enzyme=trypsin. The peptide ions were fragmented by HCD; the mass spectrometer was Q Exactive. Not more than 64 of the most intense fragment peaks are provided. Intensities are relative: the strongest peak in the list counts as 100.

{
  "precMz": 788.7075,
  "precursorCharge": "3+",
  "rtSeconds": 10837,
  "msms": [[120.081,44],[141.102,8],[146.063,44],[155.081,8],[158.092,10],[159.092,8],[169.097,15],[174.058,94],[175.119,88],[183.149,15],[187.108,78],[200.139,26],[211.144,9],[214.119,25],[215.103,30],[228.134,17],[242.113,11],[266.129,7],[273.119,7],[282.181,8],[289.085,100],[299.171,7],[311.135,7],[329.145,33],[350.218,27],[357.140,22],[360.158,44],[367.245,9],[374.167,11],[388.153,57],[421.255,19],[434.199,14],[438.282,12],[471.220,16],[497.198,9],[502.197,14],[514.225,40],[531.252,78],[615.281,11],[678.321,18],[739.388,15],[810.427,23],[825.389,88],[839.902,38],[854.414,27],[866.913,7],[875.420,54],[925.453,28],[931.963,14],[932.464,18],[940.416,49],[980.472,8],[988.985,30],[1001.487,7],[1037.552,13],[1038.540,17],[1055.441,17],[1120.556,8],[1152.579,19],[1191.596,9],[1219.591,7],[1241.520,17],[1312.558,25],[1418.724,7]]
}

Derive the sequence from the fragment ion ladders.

Taking the precursor at m/z 788.7075 with its charge of 3+, we get a neutral mass of 2363.101 Da.

y ions: C-terminus first, starting mass water plus a proton (19.018):
y1 175.119: +156.101 = R
y(n) 434.199: +259.080 = a gap that may be C(+57.02) + V, or M + Q (this step gives no order)
y(n) 531.252: +97.053 = P
y(n) 678.321: +147.069 = F
y(n) 825.389: +147.068 = F
y(n) 940.416: +115.027 = D
y(n) 1055.441: +115.025 = D
y(n) 1241.520: +186.079 = W
y(n) 1312.558: +71.038 = A
Mass difference, last y ion to MH+: 1051.55 = a gap, left open

b ions, from the N-terminus, starting at a proton (1.007):
b1 174.058: +173.051 = M with the terminal +42.01
b2 289.085: +115.027 = D
b3 388.153: +99.068 = V
b4 502.197: +114.044 = N
b5 615.281: +113.084 = L/I

From b 615.281, y 1312.558 and the neutral mass: 437.28 = a gap, left open

Reading, N- to C-terminus: [+42.0106]-MDVNL<437.28>AWDDFFP<259.080>R (unresolved stretches are given as masses). I and L are not distinguished.

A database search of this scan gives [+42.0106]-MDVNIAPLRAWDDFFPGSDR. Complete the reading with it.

437.28: APLR, 437.275 by calculation
259.080: GSD, 259.080 by calculation
Peptide mass: 2363.100 Da (calculated).

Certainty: confident
Matched peaks:
- b_2, 289.085
- b_1, 174.058
- y_1, 175.119
- y_7, 825.389
- int DV-CO, 187.108
- y_5, 531.252
- b_3, 388.153
- y_15++, 875.420
- y_8, 940.416
- a_1, 146.063
- immonium F, 120.081
- a_3, 360.158
- y_5-NH3, 514.225
- y_14++, 839.902
- int DVN, 329.145
- int DV, 215.103
- y_17++, 988.985
- int NI-CO, 200.139
- y_11, 1312.558
- int VN, 214.119
- int PGSD, 357.140
- y_6, 678.321
- y_16++ 13C, 932.464
- y_10, 1241.520
- y_9, 1055.441
- int NI, 228.134
- int PL-CO, 183.149
- int PLRAWD, 739.388
- int AP, 169.097
- y_4, 434.199
- b_4, 502.197
- y_16++, 931.963
- int APLR, 438.282
- b_5, 615.281
- int PGS, 242.113
- y_1-NH3, 158.092
- int PL, 211.144
- int PLR, 367.245
- int PG, 155.081
- immonium W, 159.092
- y_17-NH3++, 980.472
- int AP-CO, 141.102
- int IAP, 282.181
- int NIA, 299.171
- y_15-NH3++, 866.913
- y_5++, 266.129
- y_2-NH3, 273.119